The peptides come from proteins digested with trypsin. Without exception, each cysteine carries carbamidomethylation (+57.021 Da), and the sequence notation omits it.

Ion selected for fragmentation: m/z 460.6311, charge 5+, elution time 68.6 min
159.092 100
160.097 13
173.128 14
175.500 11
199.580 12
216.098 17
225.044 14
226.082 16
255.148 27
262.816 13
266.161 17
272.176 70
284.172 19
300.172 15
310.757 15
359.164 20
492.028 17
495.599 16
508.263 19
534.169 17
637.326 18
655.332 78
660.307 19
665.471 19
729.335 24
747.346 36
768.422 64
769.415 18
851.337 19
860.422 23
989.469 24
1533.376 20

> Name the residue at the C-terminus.
Lysine, written K.

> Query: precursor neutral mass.
2298.119 Da, i.e. (m/z − 1.00728) × 5.

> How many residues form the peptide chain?
Length: 19 residues.

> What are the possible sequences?
DSRPFGSLENELWLFSHHK, probability 0.99

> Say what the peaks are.
159.092 W immonium, 160.097 W immonium M+1, 266.161 y2-H2O, 272.176 int LW-CO, 284.172 y2, 300.172 int LW, 359.164 b3, 508.263 y4, 637.326 y5-H2O, 655.332 y5, 660.307 b6, 729.335 b7-H2O, 747.346 b7, 768.422 y6, 769.415 y6 M+1, 860.422 b8, 989.469 b9